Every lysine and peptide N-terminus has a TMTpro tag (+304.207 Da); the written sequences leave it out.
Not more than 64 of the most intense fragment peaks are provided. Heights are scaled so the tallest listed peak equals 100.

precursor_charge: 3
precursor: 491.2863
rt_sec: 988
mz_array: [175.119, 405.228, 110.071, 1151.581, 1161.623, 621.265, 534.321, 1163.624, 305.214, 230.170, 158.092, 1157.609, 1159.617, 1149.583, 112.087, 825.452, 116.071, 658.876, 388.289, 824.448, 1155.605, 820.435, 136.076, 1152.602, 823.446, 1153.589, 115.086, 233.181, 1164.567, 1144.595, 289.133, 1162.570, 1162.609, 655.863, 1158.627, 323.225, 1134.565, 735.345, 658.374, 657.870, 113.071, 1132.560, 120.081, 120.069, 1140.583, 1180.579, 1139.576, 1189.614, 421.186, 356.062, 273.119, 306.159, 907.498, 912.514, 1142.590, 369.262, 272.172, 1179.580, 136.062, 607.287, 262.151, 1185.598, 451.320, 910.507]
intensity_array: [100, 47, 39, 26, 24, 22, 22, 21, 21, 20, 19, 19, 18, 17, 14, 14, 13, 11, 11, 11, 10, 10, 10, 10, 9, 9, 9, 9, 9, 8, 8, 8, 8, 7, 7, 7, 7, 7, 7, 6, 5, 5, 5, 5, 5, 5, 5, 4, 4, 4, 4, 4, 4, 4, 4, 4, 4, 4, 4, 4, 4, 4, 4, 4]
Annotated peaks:
ion	m/z
y1	175.119
y2	306.159
y3	405.228
y5	607.287
y6	735.345
b1(2+)	369.262
b4(2+)	534.321
y1-NH3	158.092
y2-NH3	289.133
R-NH3 immonium	112.087
cleaved tag	305.214
Candidates: {"KQSDVMR": "99%"}
Modifications: only the fixed ones
Formula: C50[13C]14H112N14[15N]4O18S
Mass error: -7.0 ppm
Cleavages seen: 5 of 6
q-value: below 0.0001
Order not fixed by the main ion series: S3-D4

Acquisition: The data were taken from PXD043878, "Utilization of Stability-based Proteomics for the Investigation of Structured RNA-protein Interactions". The sample material stems from Homo sapiens. Proteins were digested with trypsin. Recorded with HCD fragmentation (instrument: Orbitrap Exploris 480).